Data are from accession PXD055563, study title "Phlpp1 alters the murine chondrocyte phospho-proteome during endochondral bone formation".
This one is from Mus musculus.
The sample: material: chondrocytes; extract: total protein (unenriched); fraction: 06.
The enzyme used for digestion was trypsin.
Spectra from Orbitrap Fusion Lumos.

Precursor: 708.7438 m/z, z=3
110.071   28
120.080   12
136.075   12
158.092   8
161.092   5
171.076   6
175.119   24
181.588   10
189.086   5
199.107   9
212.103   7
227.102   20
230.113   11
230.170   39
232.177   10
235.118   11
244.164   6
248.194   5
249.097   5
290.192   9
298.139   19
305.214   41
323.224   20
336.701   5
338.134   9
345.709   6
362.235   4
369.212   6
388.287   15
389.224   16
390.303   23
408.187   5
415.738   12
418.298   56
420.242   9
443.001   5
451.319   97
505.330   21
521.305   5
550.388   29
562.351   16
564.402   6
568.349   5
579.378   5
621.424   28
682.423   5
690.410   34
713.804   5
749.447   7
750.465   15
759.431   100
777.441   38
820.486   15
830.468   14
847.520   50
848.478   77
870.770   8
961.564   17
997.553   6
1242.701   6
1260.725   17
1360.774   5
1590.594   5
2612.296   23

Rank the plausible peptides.
[TMTpro]-LSGQSAISTQPEAVK[TMTpro], probability 99%

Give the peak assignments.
[(451.319, "y1 +K[TMTpro]"), (550.388, "y2 +V"), (621.424, "y3 +A"), (750.465, "y4 +E"), (847.520, "y5 +P"), (418.298, "b1 +[TMTpro]-L"), (505.330, "b2 +S"), (562.351, "b3 +G"), (690.410, "b4 +Q"), (777.441, "b5 +S"), (848.478, "b6 +A"), (961.564, "b7 +I"), (759.431, "b5-18"), (830.468, "b6-18"), (390.303, "a1"), (749.447, "a5"), (820.486, "a6"), (161.092, "int ST-28"), (171.076, "int ST-18"), (189.086, "int ST"), (199.107, "int PE-28"), (212.103, "int TQ-18"), (227.102, "int PE"), (230.113, "int TQ"), (298.139, "int PEA"), (305.214, "whole tag")]

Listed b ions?
b1, b2, b3, b4, b5, b6 and b7.

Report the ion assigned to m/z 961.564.
mz=961.564; ion=b7; description=the first 7 residues (LSGQSAI), charge 1+